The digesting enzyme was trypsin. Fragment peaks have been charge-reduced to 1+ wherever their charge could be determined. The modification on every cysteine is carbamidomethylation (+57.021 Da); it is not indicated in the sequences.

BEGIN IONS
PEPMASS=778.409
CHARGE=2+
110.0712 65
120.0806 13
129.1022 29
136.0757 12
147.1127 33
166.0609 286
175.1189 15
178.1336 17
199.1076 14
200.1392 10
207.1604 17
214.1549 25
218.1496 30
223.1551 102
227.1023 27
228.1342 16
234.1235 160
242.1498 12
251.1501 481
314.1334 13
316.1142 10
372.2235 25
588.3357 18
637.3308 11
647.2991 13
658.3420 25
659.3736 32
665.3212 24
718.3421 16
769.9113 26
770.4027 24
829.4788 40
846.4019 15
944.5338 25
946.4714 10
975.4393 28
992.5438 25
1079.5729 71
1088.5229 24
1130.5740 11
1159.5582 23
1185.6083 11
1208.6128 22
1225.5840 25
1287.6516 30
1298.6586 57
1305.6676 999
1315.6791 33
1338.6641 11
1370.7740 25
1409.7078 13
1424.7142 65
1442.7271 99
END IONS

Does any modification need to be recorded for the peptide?
No.

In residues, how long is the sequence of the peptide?
Its length is 14 residues.

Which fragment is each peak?
147.1127  y1 +K
218.1496  y2 +A
588.3357  y5 +QEL
659.3736  y6 +A
829.4788  y8 +GL
992.5438  y9 +Y
1079.5729  y10 +S
1208.6128  y11 +E
1305.6676  y12 +P
1442.7271  y13 +H
251.1501  b2 +IH
1225.5840  b11
1338.6641  b12 +L
1409.7078  b13 +A
129.1022  y1-H2O
200.1392  y2-H2O
1287.6516  y12-H2O
1424.7142  y13-H2O
223.1551  a2
199.1076  internal PE-CO
227.1023  internal PE
242.1498  internal GLA
314.1334  internal PES
647.2991  internal PESYGL
110.0712  immonium H
136.0757  immonium Y

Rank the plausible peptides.
  IHPESYGLAQELAK (99%)

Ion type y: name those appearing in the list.
y1, y2, y5, y6, y8, y9, y10, y11, y12 and y13.

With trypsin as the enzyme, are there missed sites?
None present.